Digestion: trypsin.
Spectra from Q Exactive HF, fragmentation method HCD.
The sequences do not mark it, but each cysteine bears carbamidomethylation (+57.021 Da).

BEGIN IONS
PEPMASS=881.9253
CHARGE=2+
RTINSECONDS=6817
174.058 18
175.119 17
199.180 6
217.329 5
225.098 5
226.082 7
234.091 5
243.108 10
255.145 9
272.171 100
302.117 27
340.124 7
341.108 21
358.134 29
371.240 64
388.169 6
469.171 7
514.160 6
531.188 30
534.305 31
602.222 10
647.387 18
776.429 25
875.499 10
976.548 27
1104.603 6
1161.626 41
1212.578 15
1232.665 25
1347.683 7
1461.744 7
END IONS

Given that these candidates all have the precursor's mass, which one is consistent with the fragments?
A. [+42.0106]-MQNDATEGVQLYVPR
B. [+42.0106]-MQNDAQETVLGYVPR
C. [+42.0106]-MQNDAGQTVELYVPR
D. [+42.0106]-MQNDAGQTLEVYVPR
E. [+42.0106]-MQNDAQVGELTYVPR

Answer: C

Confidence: secure
Identified fragments: 174.058: b1, 175.119: y1, 243.108: QN internal, 255.145: y2-NH3, 272.171: y2, 302.117: b2, 358.134: QND internal, 371.240: y3, 388.169: a3, 514.160: b4-NH3, 531.188: b4, 534.305: y4, 602.222: b5, 647.387: y5, 776.429: y6, 875.499: y7, 976.548: y8, 1104.603: y9, 1161.626: y10, 1232.665: y11, 1347.683: y12, 1461.744: y13